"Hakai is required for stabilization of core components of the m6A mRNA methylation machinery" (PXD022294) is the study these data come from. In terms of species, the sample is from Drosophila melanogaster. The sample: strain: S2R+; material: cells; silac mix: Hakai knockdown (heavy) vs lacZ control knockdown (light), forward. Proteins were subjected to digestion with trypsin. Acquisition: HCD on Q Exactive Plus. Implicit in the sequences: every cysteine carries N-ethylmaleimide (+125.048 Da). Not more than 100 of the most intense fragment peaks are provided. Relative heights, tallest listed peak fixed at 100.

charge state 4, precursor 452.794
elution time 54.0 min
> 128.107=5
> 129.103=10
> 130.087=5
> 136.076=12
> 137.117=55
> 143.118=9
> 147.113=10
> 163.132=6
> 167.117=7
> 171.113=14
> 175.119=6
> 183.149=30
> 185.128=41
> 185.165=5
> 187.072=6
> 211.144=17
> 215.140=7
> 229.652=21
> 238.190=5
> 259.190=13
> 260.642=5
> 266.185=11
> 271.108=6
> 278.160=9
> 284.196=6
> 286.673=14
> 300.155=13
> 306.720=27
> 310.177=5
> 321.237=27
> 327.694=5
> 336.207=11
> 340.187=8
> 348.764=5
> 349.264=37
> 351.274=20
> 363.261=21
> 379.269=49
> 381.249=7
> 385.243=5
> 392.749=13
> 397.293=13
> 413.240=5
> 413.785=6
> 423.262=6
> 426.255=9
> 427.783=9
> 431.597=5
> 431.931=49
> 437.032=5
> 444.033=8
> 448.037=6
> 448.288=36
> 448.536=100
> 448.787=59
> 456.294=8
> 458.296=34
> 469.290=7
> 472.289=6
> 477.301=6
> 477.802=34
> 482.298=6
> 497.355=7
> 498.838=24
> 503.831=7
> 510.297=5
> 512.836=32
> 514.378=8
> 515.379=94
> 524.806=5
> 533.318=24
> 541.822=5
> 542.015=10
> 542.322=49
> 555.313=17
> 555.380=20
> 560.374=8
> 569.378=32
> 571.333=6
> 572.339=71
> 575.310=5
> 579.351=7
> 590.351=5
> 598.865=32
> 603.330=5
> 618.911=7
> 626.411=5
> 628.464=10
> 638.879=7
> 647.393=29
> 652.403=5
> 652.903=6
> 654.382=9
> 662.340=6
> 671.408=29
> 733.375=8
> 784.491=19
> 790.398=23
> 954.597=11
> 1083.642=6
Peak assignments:
* 185.128 = y1 +R[+10.0083]
* 321.237 = y2 +K[+8.0142]
* 458.296 = y3 +H
* 229.652 = y3^2
* 572.339 = y4 +N
* 286.673 = y4^2
* 671.408 = y5 +V
* 336.207 = y5^2
* 784.491 = y6 +L
* 392.749 = y6^2
* 954.597 = y8 +GL
* 477.802 = y8^2
* 1083.642 = y9 +E
* 542.322 = y9^2
* 598.865 = y10^2 +L
* 647.393 = y11^2 +P
* 431.931 = y11^3
* 477.301 = y12^3 +K[+8.0142]
* 266.185 = b2 +R[+10.0083]V
* 379.269 = b3 +I
* 515.379 = b4 +K[+8.0142]
* 306.720 = b5^2 +P
* 363.261 = b6^2 +L
* 427.783 = b7^2 +E
* 456.294 = b8^2 +G
* 512.836 = b9^2 +L
* 569.378 = b10^2 +L
* 618.911 = b11^2 +V
* 542.015 = b14^3 +NHK[+8.0142]
* 167.117 = y1-H2O
* 555.313 = y4-NH3
* 278.160 = y4-NH3^2
* 654.382 = y5-NH3
* 327.694 = y5-NH3^2
* 469.290 = y8-NH3^2
* 533.318 = y9-H2O^2
* 590.351 = y10-NH3^2
* 638.879 = y11-NH3^2
* 503.831 = b9-H2O^2
* 560.374 = b10-H2O^2
* 238.190 = a2
* 351.274 = a3
* 448.288 = p-H2O^4
* 448.536 = p-NH3^4
* 143.118 = int. GL-CO
* 171.113 = int. GL
* 183.149 = int. PL-CO
* 187.072 = int. EG
* 211.144 = int. PL
* 284.196 = int. GLL
* 300.155 = int. LEG
* 340.187 = int. PLE
* 413.240 = int. LEGL
* 448.787 = p-NH3^4 isotope
Interpretation: R[+10.0083]VIK[+8.0142]PLEGLLVNHK[+8.0142]R[+10.0083] (almost certain)
PTMs: a heavy SILAC label on R1, a heavy SILAC label on K4, a heavy SILAC label on K14 and a heavy SILAC label on R15
Formula: C56[13C]24H142N14[15N]12O19
Monoisotopic mass: 1807.1394 Da
Bond coverage: 13 of 14
Measured neutral mass: 1807.147 Da
Order not shown by the fragments: R1-V2